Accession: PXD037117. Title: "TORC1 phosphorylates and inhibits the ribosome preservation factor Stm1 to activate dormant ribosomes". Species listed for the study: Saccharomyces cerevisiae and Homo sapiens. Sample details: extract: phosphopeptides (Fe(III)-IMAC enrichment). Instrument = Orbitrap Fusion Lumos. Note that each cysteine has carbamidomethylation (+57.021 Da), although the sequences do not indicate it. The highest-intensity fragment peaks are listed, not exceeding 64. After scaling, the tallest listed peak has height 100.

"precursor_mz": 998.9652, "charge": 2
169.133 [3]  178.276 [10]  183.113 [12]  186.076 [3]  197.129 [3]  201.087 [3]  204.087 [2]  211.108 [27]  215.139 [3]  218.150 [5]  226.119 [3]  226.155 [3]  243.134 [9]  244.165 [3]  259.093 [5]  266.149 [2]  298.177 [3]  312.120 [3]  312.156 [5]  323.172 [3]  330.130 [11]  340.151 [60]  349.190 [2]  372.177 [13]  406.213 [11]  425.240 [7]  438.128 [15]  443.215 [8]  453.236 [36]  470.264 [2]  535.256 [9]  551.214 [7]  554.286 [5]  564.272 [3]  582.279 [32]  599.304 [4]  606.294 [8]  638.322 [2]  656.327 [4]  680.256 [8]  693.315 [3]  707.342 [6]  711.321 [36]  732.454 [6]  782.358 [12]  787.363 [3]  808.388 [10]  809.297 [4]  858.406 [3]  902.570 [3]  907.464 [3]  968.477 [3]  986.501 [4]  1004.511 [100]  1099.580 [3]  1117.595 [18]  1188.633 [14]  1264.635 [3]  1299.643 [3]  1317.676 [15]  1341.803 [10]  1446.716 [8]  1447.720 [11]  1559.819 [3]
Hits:
* (+42.01)-S(+79.97)VELEEALPVTTAEGMAK: almost certain
Molecular formula: C82H138N19O34PS
Assigned peaks:
PV-CO internal 169.13
PV internal 197.13
EA internal 201.09
b2-H3PO4 211.11
EL-CO internal 215.14
y2 218.15
EL internal 243.13
EE internal 259.09
PVT internal 298.18
EEA-H2O internal 312.12
EEA internal 330.13
b3-H3PO4 340.15
y3 349.19
ELE internal 372.18
y4 406.21
b3 438.13
LEEA internal 443.22
b4-H3PO4 453.24
PVTTA internal 470.26
y5 535.26
b4 551.21
b5-H3PO4 582.28
PVTTAE internal 599.30
y6 606.29
b5 680.26
y7 707.34
b6-H3PO4 711.32
b7-H3PO4 782.36
y8 808.39
b6 809.30
y9 907.46
y10-H2O 986.50
y10 1004.51
y11-H2O 1099.58
y11 1117.60
y12 1188.63
y13 1317.68
y14 1446.72
y14 isotope 1447.72